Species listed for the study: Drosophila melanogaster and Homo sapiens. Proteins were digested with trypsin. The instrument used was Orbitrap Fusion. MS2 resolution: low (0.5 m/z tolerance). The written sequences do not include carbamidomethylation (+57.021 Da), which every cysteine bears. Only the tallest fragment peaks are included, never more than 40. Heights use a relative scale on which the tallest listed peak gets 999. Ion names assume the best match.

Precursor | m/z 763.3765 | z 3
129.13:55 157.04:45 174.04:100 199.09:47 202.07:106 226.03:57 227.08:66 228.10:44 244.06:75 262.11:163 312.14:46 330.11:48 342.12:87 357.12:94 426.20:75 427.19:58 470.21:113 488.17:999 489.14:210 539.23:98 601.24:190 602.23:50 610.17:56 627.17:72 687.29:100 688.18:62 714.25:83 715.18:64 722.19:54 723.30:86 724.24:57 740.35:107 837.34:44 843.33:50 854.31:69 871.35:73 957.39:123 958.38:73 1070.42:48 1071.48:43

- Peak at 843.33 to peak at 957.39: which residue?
  The distance between the peaks is 114.06, which fits the residue mass of asparagine (N), 114.04.

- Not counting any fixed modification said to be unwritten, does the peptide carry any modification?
  No reportable modification.

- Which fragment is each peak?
  174.04	a2
202.07	b2
244.06	y2-H2O
262.11	y2
470.21	y4-H2O or y8-H2O++
488.17	y4
489.14	y4 isotope
601.24	y5
602.23	y5 isotope
627.17	b6
714.25	y6
723.30	b13++ or b7-NH3
740.35	b7
843.33	y7
854.31	b8-NH3
871.35	b8
957.39	y8
958.38	y8 isotope
1070.42	y9

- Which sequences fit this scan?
  NSPLTNIMMSELNELLPEDK
How sure: 0.99

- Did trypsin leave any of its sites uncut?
  Count: 0.

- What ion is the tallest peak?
  The ion observed at m/z 488.17 is y4. It represents the last 4 residues (PEDK), charge 1+.

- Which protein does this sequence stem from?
  Eukaryotic translation initiation factor 3 subunit H (eIF3h, Q9U9Q4, Drosophila melanogaster), residues 188 to 207.